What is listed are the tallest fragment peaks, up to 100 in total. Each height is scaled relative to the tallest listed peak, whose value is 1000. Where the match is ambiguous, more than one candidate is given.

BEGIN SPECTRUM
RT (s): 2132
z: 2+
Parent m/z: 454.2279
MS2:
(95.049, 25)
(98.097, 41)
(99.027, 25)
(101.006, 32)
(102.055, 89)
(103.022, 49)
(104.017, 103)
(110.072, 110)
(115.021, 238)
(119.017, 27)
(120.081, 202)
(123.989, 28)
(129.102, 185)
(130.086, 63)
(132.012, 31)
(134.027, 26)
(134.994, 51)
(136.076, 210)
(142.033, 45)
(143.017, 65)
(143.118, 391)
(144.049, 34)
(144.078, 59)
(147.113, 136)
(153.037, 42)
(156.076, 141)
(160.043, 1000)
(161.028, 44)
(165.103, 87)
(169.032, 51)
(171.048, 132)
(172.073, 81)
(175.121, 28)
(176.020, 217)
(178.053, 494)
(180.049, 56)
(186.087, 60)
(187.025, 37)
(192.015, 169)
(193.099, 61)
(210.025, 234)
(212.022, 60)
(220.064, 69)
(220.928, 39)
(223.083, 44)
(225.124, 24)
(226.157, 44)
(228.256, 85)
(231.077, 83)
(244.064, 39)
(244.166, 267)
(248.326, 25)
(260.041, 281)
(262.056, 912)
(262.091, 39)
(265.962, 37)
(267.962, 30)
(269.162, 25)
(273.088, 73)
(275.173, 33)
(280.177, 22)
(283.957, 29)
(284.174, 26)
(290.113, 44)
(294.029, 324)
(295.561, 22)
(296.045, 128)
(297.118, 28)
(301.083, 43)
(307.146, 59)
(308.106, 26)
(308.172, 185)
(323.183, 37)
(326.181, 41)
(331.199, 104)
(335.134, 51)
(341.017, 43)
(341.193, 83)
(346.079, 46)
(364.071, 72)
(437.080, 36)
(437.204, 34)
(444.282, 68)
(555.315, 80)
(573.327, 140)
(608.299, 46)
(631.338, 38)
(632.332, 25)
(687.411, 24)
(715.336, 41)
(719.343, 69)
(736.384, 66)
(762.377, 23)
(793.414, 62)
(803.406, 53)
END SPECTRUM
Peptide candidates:
1) NGYELSPK, probable, 90%
Modifications: none
Chemical formula: C40H62N10O14
Precursor mass error: -3.8 ppm
Intensity explained: 18%
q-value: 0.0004
Neutral mass: 906.441 Da
Assigned peaks: 244.166: y2, 136.076: imm(Y), 129.102: y1-H2O, 573.327: y5, 147.113: y1, 331.199: y3, 102.055: imm(E), 172.073: b2, 555.315: y5-H2O, 444.282: y4, 736.384: y6, 130.086: y1-NH3, 793.414: y7, 144.078: a2, 307.146: a3, 335.134: b3, 226.157: y2-H2O

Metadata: The origin of the sample is Temnothorax nylanderi. The study asks how the cestode Anomotaenia brevis changes its ant intermediate host Temnothorax nylanderi, which lives longer and changes behaviour and colour when infected. Haemolymph proteomes of infected ants and uninfected ants were compared to find parasite-secreted proteins and shifts in host proteins. Haemolymph in ammonium bicarbonate, reduced (DTT), alkylated (iodoacetamide), LysC/trypsin digested, C18 StageTip; nanoLC 50 cm C18, 90 min gradient, Orbitrap Exploris 480 Top20 DDA with HCD. Cleaved with trypsin. The fragments were produced by HCD.